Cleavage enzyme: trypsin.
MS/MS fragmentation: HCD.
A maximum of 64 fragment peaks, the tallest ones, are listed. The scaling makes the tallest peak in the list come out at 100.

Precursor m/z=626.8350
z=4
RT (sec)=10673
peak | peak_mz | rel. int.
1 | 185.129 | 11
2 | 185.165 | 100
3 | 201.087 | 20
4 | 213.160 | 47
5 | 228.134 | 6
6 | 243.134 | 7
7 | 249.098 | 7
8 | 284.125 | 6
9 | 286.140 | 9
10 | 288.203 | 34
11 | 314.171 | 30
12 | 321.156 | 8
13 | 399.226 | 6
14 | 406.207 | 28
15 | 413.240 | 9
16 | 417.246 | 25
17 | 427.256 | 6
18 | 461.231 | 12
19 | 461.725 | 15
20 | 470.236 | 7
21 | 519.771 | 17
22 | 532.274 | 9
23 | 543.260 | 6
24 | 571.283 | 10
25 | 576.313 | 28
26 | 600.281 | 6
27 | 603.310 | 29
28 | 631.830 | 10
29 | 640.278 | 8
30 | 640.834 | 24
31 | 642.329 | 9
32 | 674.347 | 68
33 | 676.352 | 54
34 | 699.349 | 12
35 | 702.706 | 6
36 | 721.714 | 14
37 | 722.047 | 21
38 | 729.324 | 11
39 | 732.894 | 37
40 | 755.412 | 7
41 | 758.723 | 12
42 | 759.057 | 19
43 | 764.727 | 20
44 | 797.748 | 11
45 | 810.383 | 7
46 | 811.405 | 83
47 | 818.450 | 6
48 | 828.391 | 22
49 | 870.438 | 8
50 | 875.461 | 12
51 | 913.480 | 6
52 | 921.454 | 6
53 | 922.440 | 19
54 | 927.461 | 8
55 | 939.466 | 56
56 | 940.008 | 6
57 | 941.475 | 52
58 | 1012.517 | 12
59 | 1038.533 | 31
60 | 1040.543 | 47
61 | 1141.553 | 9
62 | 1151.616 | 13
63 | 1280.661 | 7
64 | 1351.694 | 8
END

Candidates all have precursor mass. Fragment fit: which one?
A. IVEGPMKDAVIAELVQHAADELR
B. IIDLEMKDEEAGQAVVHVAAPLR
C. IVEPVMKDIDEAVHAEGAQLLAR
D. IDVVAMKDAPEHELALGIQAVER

Candidate A: IVEGPMKDAVIAELVQHAADELR. Looking at matched b and y ions, we get 29 for A, 3 for B, 5 for C and 4 for D.

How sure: confident
Explained peaks: 185.129 is internal-IA | 185.165 is a2 | 201.087 is internal-AE | 213.160 is b2 | 228.134 is internal-VQ | 243.134 is internal-EL | 284.125 is internal-EGP | 286.140 is internal-VEG | 288.203 is y2 | 314.171 is internal-IAE | 399.226 is b4 | 406.207 is y7++ | 413.240 is internal-VIAE | 417.246 is y3 | 427.256 is internal-IAEL | 461.231 is y8-H2O++ | 461.725 is y8-NH3++ | 470.236 is y8++ | 519.771 is y9++ | 532.274 is y4 | 543.260 is internal-PMKDA | 576.313 is y10++ | 603.310 is y5 | 631.830 is y11-H2O++ | 640.834 is y11++ | 642.329 is internal-PMKDAV | 674.347 is y6 | 676.352 is y12++ | 702.706 is y19+++ | 721.714 is y20+++ | 722.047 is y20+++ 13C | 732.894 is y13++ | 755.412 is b7 | 764.727 is y21+++ | 797.748 is y22+++ | 811.405 is y7 | 870.438 is b8 | 875.461 is y16++ | 913.480 is a9 | 921.454 is y8-H2O | 922.440 is y8-NH3 | 939.466 is y8 | 941.475 is b9 | 1038.533 is y9 | 1040.543 is b10 | 1151.616 is y10 | 1280.661 is y11 | 1351.694 is y12